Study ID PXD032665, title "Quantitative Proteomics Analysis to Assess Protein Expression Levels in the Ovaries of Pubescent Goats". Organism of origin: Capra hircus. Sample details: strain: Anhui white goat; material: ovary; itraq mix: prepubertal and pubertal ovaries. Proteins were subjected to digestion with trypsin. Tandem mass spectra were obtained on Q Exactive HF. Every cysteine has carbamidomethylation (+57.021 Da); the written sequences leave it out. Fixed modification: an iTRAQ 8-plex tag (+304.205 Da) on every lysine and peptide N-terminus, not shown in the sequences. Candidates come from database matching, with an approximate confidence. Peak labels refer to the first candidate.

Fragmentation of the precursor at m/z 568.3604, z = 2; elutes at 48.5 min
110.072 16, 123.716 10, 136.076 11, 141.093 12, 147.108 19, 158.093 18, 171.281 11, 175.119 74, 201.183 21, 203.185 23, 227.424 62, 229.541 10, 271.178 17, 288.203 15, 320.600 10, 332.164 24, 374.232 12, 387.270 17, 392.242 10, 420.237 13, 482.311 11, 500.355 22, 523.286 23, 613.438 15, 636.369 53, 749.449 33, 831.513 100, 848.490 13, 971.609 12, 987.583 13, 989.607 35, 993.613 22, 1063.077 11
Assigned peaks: 175.119 = y1 | 288.203 = y2 | 387.270 = y3 | 500.355 = y4 | 613.438 = y5 | 392.242 = b1 | 523.286 = b2 | 636.369 = b3 | 749.449 = b4 | 158.093 = y1-NH3 | 271.178 = y2-NH3
Best hit: SMLLVLR (very strong, 99%)
Modified residues: only the fixed ones | Monoisotopic mass: 1134.7102 Da | Precursor error: -3.4 ppm | Share of listed intensity explained: 39% | Organism: Capra hircus | Neutral mass: 1134.706 Da | Residues whose order the peaks leave open: none